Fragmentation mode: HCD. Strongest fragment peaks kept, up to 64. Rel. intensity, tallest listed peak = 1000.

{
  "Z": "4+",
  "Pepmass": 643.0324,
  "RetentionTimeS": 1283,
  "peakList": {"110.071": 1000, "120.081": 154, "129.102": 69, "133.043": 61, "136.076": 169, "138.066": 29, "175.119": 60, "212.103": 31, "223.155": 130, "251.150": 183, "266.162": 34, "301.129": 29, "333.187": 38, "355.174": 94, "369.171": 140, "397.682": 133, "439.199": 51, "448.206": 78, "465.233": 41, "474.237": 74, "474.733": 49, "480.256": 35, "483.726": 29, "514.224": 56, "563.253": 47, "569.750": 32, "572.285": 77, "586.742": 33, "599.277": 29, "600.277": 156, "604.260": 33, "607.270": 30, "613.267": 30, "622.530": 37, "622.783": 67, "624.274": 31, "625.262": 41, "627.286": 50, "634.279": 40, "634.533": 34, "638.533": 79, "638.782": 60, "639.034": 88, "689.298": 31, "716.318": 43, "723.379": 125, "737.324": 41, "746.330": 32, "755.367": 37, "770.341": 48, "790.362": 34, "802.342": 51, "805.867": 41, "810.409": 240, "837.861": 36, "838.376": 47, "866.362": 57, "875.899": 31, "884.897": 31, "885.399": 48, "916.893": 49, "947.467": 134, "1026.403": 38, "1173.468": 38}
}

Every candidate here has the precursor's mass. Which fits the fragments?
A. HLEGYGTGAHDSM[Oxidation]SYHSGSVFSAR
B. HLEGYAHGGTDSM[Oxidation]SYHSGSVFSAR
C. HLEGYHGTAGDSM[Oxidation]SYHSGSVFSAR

Choice C (HLEGYHGTAGDSM[Oxidation]SYHSGSVFSAR).

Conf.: 99%
Labelled peaks: immonium H (110.07), immonium F (120.08), immonium Y (136.08), y1 (175.12), a2 (223.16), b2 (251.15), internal YH (301.13), y3 (333.19), b6 2+ (369.17), b7 2+ (397.68), b8-H2O 2+ (439.20), b8 2+ (448.21), y9-H2O 2+ (465.23), y9 2+ (474.24), y4 (480.26), b9 2+ (483.73), b11 2+ (569.75), a5 (572.29), b5 (600.28), b12-H2O 2+ (604.26), b12 2+ (613.27), precursor-H2O 4+ (638.53), precursor-NH3 4+ (638.78), precursor-NH3 4+ isotope (639.03), y13 2+ (716.32), y7 (723.38), y15-CH4SO 2+ (770.34), y15 2+ (802.34), y16-CH4SO 2+ (805.87), y8 (810.41), y16 2+ (837.86), y18-CH4SO 2+ (884.90), y18-CH4SO 2+ isotope (885.40), y18 2+ (916.89), y9 (947.47)